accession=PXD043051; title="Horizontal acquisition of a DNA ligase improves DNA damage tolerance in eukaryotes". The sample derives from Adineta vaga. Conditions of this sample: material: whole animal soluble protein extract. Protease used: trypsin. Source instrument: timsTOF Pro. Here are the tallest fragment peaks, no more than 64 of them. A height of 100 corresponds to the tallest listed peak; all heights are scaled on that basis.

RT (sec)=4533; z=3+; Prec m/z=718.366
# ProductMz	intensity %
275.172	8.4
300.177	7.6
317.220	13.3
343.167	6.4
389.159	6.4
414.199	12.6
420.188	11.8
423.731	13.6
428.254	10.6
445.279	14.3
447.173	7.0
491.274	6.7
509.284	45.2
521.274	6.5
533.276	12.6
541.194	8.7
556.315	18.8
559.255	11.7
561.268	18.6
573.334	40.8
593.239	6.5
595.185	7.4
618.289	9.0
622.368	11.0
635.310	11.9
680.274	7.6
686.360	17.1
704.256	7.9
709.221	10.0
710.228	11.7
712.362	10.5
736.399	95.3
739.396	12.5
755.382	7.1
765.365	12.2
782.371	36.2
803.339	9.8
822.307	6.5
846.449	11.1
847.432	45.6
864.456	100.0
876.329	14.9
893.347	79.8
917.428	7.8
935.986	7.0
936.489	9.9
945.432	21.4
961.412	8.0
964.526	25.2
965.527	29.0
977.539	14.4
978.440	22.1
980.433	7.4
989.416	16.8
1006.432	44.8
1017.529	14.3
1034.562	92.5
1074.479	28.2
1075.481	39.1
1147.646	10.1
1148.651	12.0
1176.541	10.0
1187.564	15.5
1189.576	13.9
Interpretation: LANDFGC(+57.02)DLIGIQYQQGLK, probability 50%; else IANDFGC(+57.02)DLIGIQYQQGLK, probability 50%
Observed mass: 2152.076 Da
Marked peaks for the leading candidate:
317.220  y3
445.279  y4
573.334  y5
736.399  y6
864.456  y7
977.539  y8
1034.562  y9
1147.646  y10
414.199  b4
561.268  b5
618.289  b6
893.347  b8
1006.432  b9
1176.541  b11
428.254  y4-NH3
556.315  y5-NH3
847.432  y7-NH3
1017.529  y9-NH3
876.329  b8-NH3
533.276  a5
978.440  a9
712.362  p-H2O+++
420.188  int QYQ
1148.651  y10 isotope